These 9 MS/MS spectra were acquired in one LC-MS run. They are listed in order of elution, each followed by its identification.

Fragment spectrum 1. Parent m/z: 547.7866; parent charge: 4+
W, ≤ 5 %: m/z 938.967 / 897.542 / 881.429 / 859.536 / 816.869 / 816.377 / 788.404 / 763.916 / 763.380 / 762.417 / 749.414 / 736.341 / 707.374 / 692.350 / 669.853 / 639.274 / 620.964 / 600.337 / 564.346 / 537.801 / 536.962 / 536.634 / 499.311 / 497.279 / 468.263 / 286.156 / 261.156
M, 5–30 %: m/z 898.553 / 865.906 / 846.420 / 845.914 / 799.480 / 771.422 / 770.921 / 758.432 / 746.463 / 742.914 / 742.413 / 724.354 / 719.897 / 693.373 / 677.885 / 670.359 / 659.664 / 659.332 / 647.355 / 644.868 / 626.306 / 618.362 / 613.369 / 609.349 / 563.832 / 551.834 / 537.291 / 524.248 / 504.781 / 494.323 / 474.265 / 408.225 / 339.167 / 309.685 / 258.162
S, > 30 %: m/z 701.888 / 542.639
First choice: LVVWDKDEETGAQSIRDVK
Reliability: 90%
Also possible: -
Elemental formula: C95H154N26O33
Error: +0.1 ppm
Taxon: Myxococcus xanthus
Observed mass: 2187.117 Da
Peaks accounted for: 537.801 -> y10++ | 613.369 -> y5-NH3 | 626.306 -> y16+++ | 659.332 -> y17+++ | 659.664 -> y17+++ 13C | 692.350 -> y18+++ | 724.354 -> y13++ | 788.404 -> y14++ | 845.914 -> y15++ | 846.420 -> y15++ 13C | 938.967 -> y16++
Further peaks fit a co-eluting peptide: QINADDKLKPIFGGK (3+), giving 261.156 -> y3 | 408.225 -> y4 | 618.362 -> y6 | 859.536 -> y8

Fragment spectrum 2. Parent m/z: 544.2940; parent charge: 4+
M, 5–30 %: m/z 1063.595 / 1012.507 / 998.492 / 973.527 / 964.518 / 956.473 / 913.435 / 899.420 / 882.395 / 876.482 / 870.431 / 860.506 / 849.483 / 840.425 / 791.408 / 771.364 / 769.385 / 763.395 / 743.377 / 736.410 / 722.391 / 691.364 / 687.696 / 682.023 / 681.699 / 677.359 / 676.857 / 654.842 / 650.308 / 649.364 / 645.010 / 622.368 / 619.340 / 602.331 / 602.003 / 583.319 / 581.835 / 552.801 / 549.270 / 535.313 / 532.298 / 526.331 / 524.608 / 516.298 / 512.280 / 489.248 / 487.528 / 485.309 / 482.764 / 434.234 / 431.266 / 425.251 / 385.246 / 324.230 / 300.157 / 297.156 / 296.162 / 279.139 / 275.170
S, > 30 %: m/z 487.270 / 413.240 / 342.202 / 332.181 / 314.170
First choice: IQEVRDDGVVVDLNHPLAGK
Reliability: 99%
Also possible: -
Elemental formula: C94H156N28O31
Error: -1.0 ppm
Taxon: Myxococcus xanthus
Observed mass: 2173.147 Da
Peaks accounted for: 275.170 -> y3 | 314.170 -> internal VVD | 413.240 -> internal VVVD | 425.251 -> y8++ | 482.764 -> y9++ | 485.309 -> y5 | 532.298 -> y10++ | 581.835 -> y11++ | 622.368 -> y6 | 645.010 -> y18+++ | 687.696 -> y19+++ | 736.410 -> y7 | 913.435 -> b8 | 964.518 -> y9 | 1012.507 -> b9 | 1063.595 -> y10
Further peaks fit a co-eluting peptide: LPLITDTSAR (2+), giving 324.230 -> b3 | 434.234 -> y4 | 650.308 -> y6 | 763.395 -> y7 | 876.482 -> y8 | 973.527 -> y9

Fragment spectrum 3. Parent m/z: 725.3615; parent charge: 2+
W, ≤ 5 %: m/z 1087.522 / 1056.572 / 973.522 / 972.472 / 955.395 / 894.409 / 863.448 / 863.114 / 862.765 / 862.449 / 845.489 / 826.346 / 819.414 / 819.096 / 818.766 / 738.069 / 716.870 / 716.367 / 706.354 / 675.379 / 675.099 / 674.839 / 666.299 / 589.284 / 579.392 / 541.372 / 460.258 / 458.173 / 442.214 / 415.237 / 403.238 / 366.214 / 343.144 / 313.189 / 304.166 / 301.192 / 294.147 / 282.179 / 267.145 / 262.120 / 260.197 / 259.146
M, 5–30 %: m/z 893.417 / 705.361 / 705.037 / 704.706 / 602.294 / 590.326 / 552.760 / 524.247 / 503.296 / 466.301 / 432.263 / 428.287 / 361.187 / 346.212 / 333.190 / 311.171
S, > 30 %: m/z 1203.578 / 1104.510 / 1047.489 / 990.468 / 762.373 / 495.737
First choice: FVVGGPMGDSGLTGR
Reliability: 99%
Also possible: -
Elemental formula: C62H100N18O20S
Error: +0.2 ppm
Taxon: Myxococcus xanthus
Observed mass: 1448.708 Da
Peaks accounted for: 311.171 -> internal VGGP | 313.189 -> internal VVGG | 333.190 -> y3 | 343.144 -> internal GGPM | 346.212 -> b3 | 403.238 -> b4 | 432.263 -> a5 | 460.258 -> b5 | 495.737 -> y10++ | 503.296 -> y5 | 524.247 -> y11++ | 552.760 -> y12++ | 590.326 -> y6 | 602.294 -> y13++ | 762.373 -> y8 | 893.417 -> y9 | 990.468 -> y10 | 1047.489 -> y11 | 1104.510 -> y12 | 1203.578 -> y13

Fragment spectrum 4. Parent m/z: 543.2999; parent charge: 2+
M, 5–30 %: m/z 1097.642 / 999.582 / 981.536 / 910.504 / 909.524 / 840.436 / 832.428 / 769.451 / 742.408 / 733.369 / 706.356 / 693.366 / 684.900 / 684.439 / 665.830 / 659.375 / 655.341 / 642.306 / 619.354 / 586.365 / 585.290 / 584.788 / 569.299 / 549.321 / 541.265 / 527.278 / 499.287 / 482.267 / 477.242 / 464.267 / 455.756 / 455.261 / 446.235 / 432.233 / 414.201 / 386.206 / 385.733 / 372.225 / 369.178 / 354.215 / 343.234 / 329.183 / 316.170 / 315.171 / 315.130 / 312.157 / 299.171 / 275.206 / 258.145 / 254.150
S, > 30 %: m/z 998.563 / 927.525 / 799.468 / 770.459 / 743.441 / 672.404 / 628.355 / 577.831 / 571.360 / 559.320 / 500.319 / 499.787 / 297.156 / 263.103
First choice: GDGLALLAEAR
Reliability: 99%
Also possible: -
Elemental formula: C46H80N14O16
Error: -2.2 ppm
Taxon: Myxococcus xanthus
Observed mass: 1084.585 Da
Peaks accounted for: 372.225 -> y7++ | 386.206 -> a5 | 414.201 -> b5 | 446.235 -> y4 | 499.287 -> a6 | 527.278 -> b6 | 559.320 -> y5 | 672.404 -> y6 | 743.441 -> y7 | 840.436 -> b9
Further peaks fit a co-eluting peptide: FDITGVAQDLAPQKK (3+), giving 263.103 -> b2 | 275.206 -> y2 | 500.319 -> y4 | 571.360 -> y5 | 684.439 -> y6 | 799.468 -> y7 | 927.525 -> y8 | 998.563 -> y9

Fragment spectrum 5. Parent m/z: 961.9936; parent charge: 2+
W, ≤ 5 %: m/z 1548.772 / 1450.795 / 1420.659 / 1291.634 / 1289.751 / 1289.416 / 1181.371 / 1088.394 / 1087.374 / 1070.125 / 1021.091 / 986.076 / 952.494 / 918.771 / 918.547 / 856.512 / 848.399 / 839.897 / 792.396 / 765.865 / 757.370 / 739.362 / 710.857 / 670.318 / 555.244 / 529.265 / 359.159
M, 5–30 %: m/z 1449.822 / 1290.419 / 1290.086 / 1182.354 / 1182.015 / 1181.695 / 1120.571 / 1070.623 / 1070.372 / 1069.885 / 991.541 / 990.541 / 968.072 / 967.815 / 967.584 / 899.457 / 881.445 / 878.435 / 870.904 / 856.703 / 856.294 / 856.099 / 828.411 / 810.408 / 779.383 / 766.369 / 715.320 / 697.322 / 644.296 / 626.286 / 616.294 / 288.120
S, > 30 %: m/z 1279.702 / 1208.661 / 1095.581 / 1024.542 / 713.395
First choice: ASEGEGLALAPVDPELQAR
Reliability: 90%
Also possible: -
Elemental formula: C82H135N23O30
Error: -1.0 ppm
Taxon: Myxococcus xanthus
Observed mass: 1921.973 Da
Peaks accounted for: 288.120 -> b3 | 616.294 -> a7 | 626.286 -> b7-H2O | 644.296 -> b7 | 697.322 -> b8-H2O | 713.395 -> y6 | 715.320 -> b8 | 810.408 -> b9-H2O | 828.411 -> b9 | 881.445 -> b10-H2O | 899.457 -> b10 | 1024.542 -> y9 | 1095.581 -> b12 | 1208.661 -> y11 | 1279.702 -> y12 | 1449.822 -> y14

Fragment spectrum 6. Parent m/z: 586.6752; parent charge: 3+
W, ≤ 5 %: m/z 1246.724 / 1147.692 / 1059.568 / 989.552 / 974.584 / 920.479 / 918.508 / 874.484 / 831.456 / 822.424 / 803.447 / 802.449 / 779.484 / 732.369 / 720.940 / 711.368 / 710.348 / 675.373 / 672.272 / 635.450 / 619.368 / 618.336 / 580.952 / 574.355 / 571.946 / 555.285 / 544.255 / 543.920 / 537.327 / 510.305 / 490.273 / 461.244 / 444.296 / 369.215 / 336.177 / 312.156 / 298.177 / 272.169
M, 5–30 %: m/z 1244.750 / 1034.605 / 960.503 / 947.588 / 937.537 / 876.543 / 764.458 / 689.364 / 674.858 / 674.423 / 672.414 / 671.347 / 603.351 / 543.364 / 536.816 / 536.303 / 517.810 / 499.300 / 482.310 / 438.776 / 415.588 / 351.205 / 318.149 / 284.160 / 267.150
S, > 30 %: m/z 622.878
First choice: MVSPVPLSAPHVVGVLR
Reliability: 99%
Also possible: -
Elemental formula: C80H136N22O20S
Error: +0.9 ppm
Taxon: Myxococcus xanthus
Observed mass: 1757.004 Da
Peaks accounted for: 284.160 -> internal VSP | 298.177 -> internal PLS | 318.149 -> b3 | 369.215 -> internal PLSA | 438.776 -> y8++ | 444.296 -> y4 | 517.810 -> y10++ | 543.364 -> y5 | 574.355 -> y11++ | 622.878 -> y12++ | 672.414 -> y13++ | 720.940 -> y14++ | 764.458 -> y15++ | 779.484 -> y7 | 876.543 -> y8 | 947.588 -> y9 | 1034.605 -> y10 | 1147.692 -> y11 | 1244.750 -> y12

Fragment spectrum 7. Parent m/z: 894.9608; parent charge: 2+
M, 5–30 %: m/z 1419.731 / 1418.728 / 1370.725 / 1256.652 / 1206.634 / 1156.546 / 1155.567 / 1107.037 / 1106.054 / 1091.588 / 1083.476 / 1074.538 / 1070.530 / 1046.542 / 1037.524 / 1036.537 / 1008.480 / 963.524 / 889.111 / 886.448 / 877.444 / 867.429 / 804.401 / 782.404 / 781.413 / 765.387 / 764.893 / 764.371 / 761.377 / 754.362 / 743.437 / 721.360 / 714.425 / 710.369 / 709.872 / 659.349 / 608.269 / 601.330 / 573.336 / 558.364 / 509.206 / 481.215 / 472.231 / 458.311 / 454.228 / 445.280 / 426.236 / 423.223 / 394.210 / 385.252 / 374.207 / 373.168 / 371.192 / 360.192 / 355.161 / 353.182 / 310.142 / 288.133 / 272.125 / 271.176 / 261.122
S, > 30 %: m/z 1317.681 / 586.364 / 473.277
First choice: EIQTPEQGYGLDGLLR
Reliability: 90%
Also possible: -
Elemental formula: C78H125N21O27
Error: +0.9 ppm
Taxon: Myxococcus xanthus
Observed mass: 1787.907 Da
Peaks accounted for: 271.176 -> y2-NH3 | 353.182 -> b3-H2O | 355.161 -> internal PEQ | 371.192 -> b3 | 454.228 -> b4-H2O | 458.311 -> y4 | 573.336 -> y5 | 659.349 -> y12++ | 709.872 -> y13++ | 710.369 -> y13++ 13C | 743.437 -> y7 | 764.893 -> y14-H2O++ | 765.387 -> y14-NH3++ | 886.448 -> precursor-NH3++ | 963.524 -> y9 | 1091.588 -> y10 | 1317.681 -> y12 | 1418.728 -> y13 | 1419.731 -> y13 13C

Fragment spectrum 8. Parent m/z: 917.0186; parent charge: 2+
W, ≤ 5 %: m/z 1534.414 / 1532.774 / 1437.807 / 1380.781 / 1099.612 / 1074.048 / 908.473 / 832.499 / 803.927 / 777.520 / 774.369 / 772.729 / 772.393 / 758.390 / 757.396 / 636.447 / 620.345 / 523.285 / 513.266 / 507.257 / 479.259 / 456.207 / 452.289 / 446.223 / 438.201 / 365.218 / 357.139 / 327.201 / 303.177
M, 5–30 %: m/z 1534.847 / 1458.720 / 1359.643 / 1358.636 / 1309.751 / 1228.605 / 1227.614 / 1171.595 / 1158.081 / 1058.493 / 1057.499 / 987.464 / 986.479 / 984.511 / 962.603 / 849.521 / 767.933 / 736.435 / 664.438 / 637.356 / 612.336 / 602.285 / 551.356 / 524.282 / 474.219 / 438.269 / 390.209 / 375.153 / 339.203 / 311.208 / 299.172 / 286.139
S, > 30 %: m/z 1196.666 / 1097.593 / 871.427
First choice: LGQPGAIVLLPATPDAGSR
Reliability: 99%
Also possible: -
Elemental formula: C81H137N23O25
Error: +3.8 ppm
Taxon: Myxococcus xanthus
Observed mass: 1832.023 Da
Peaks accounted for: 299.172 -> b3 | 339.203 -> internal PGAI | 390.209 -> y4 | 438.269 -> internal PGAIV | 507.257 -> b6-NH3 | 524.282 -> b6 | 551.356 -> internal PGAIVL | 602.285 -> y6 | 620.345 -> b7-NH3 | 736.435 -> b8 | 767.933 -> y16++ | 774.369 -> y8 | 832.499 -> b9-NH3 | 849.521 -> b9 | 871.427 -> y9 | 962.603 -> b10 | 984.511 -> y10 | 1097.593 -> y11 | 1196.666 -> y12 | 1309.751 -> y13 | 1380.781 -> y14 | 1437.807 -> y15 | 1534.847 -> y16
Further peaks fit a co-eluting peptide: STGEVMGLANDYASAFAK (2+), giving 365.218 -> y3 | 375.153 -> b4 | 474.219 -> b5 | 523.285 -> y5 | 1057.499 -> y10 | 1358.636 -> y13

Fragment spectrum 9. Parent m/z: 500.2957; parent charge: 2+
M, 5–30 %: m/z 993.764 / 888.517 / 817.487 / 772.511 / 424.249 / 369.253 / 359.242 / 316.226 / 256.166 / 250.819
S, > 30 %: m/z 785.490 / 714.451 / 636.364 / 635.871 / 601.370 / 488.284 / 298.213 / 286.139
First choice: DVALLEALR
Reliability: 99%
Also possible: -
Elemental formula: C44H78N12O14
Error: +0.8 ppm
Taxon: Myxococcus xanthus
Observed mass: 998.577 Da
Peaks accounted for: 286.139 -> b3 | 298.213 -> internal ALL | 359.242 -> y3 | 488.284 -> y4 | 601.370 -> y5 | 714.451 -> y6 | 785.490 -> y7

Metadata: The sample was prepared from Myxococcus xanthus DK 1622. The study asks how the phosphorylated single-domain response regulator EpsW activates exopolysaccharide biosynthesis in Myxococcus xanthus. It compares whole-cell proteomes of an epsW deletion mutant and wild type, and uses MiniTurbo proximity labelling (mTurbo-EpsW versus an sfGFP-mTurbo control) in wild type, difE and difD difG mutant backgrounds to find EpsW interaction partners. The sample: strain: DK1622 background; material: cells. Proteins were proteolysed with trypsin. The instrument was Orbitrap Exploris 480, and the fragmentation method was HCD.